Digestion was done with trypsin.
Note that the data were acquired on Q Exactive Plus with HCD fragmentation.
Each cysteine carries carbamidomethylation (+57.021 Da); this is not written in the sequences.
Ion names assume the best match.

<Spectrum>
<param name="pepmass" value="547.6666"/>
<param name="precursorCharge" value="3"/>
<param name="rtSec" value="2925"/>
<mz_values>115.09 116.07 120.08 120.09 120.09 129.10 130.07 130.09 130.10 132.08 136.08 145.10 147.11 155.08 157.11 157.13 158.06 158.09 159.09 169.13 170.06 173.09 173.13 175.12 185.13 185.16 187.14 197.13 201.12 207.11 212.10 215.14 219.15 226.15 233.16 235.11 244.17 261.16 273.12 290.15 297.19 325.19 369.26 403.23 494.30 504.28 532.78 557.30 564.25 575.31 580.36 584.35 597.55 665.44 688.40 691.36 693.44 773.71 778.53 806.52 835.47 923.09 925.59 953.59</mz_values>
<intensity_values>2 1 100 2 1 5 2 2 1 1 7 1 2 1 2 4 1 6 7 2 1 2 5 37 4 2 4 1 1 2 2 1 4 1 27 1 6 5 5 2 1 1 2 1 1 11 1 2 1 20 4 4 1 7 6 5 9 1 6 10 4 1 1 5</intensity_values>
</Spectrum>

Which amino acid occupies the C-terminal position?
It is arginine (R).

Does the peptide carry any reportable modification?
Nope.

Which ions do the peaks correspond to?
120.08,imm(F)
175.12,y1
233.16,IF-28 internal
575.31,y5
504.28,y4
806.52,b8
693.44,b7
665.44,a7
158.09,y1-17
688.40,y6
778.53,a8
261.16,IF internal
953.59,b9
273.12,y2-17
835.47,y7
157.13,LA-28 internal
185.13,LA internal
187.14,TI-28 internal
580.36,b6
212.10,PGG internal
557.30,y5-18
369.26,b3
290.15,y2
173.09,AT internal
185.16,a2
157.11,y1-18
325.19,PGGL internal
403.23,y3
925.59,a9
215.14,TI internal
145.10,AT-28 internal
155.08,PG internal
197.13,TI-18 internal

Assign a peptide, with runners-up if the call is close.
{"LVRPGGLIFLATIDR": 0.99}

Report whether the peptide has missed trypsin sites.
None present.

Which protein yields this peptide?
Ubiquinone biosynthesis O-methyltransferase (ubiG, A0A9W6GVB2, Methylocystis echinoides), residues 164 to 178.